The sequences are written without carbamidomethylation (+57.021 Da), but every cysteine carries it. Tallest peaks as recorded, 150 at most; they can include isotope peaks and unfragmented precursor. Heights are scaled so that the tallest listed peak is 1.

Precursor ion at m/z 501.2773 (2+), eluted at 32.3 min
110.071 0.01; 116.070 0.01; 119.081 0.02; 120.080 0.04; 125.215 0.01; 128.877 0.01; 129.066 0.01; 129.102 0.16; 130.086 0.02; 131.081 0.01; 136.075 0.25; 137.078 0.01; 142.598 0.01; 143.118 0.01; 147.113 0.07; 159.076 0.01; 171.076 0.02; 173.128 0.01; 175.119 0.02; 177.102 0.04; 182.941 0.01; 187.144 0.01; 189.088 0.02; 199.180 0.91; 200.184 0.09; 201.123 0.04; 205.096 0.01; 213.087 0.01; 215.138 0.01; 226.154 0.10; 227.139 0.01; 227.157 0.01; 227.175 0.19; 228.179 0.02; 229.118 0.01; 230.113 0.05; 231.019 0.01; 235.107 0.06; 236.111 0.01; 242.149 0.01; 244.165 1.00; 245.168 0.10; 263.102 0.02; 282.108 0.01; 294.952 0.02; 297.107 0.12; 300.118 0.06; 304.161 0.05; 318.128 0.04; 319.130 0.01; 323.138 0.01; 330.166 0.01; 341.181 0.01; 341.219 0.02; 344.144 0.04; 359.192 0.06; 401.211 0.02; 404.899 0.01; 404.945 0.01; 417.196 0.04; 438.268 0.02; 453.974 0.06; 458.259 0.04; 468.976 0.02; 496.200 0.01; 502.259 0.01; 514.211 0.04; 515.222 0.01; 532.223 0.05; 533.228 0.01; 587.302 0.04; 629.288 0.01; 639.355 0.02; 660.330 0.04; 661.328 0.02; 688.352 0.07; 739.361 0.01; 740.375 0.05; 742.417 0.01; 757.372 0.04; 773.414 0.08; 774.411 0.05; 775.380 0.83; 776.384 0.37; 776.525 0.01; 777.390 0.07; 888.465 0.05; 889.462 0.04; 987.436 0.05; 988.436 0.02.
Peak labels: 147.113 -> y1 +K; 244.165 -> y2 +P; 359.192 -> y3 +N(+0.98); 458.259 -> y4 +V; 587.302 -> y5 +E; 688.352 -> y6 +T; 775.380 -> y7 +S; 888.465 -> y8 +I; 227.175 -> b2 +LI; 129.102 -> y1-H2O; 130.086 -> y1-NH3; 226.154 -> y2-H2O; 227.139 -> y2-NH3; 341.181 -> y3-H2O; 757.372 -> y7-H2O; 740.375 -> b7-H2O; 199.180 -> a2; 171.076 -> ST-H2O internal; 173.128 -> IS-CO internal; 189.088 -> ST internal; 201.123 -> IS internal; 213.087 -> N(+0.98)P internal; 229.118 -> EV internal; 300.118 -> STE-H2O internal; 318.128 -> STE internal; 330.166 -> TEV internal; 344.144 -> EVN(+0.98) internal; 417.196 -> STEV internal; 200.184 -> a2 isotope; 227.157 -> y2-H2O isotope; 228.179 -> b2 isotope; 245.168 -> y2 isotope; 319.130 -> STE internal isotope; 776.384 -> y7 isotope; 777.390 -> y7 2nd isotope; 889.462 -> y8 isotope
What it could be:
1. LISTEVN(+0.98)PK | 99%
Molecular formula: C44H76N10O16
Calculated mass: 1000.5441 Da
Error: -4.0 ppm
Matched intensity: 76%
Species: Homo sapiens
Order not shown by the fragments: none

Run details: The sample material stems from Homo sapiens. Cleaved with trypsin. Ions fragmented via HCD.